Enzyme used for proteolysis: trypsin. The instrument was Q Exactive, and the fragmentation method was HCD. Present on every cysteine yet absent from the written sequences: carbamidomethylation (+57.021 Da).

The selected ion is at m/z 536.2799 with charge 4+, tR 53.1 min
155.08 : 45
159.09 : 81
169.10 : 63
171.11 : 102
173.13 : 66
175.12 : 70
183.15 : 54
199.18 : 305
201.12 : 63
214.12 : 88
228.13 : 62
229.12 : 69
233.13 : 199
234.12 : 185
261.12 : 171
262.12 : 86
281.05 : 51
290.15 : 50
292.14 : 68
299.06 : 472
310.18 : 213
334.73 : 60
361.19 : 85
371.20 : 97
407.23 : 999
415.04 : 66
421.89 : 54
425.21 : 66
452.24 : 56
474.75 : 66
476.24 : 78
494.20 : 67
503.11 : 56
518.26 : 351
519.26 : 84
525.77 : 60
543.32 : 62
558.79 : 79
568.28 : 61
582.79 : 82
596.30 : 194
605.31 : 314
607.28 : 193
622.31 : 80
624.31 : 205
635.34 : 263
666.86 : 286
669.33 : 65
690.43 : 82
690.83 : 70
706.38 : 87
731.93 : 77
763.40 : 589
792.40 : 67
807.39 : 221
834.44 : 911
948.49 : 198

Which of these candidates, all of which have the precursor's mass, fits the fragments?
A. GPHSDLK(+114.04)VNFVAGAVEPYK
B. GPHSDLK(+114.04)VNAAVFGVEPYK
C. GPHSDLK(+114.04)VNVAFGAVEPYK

Answer A: GPHSDLK(+114.04)VNFVAGAVEPYK.

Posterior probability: 0.99
Fragment ions: [(407.23, "y3+"), (834.44, "y8+"), (763.40, "y7+"), (518.26, "y4-H2O+"), (605.31, "b10++"), (635.34, "y5+"), (310.18, "y2+"), (233.13, "int(PY-CO)"), (948.49, "b8+"), (596.30, "b10-H2O++"), (607.28, "b6+"), (234.12, "int(NF-CO)"), (261.12, "int(PY)"), (171.11, "int(VA)"), (214.12, "int(VN)"), (706.38, "y6+"), (262.12, "int(NF)"), (361.19, "int(VNF)"), (229.12, "int(DL)"), (292.14, "b3+"), (494.20, "b5+"), (792.40, "int(PHSDLK(+114.04))"), (474.75, "b8++"), (425.21, "b7++"), (201.12, "int(DL-CO)"), (228.13, "int(VAG)"), (155.08, "b2+")]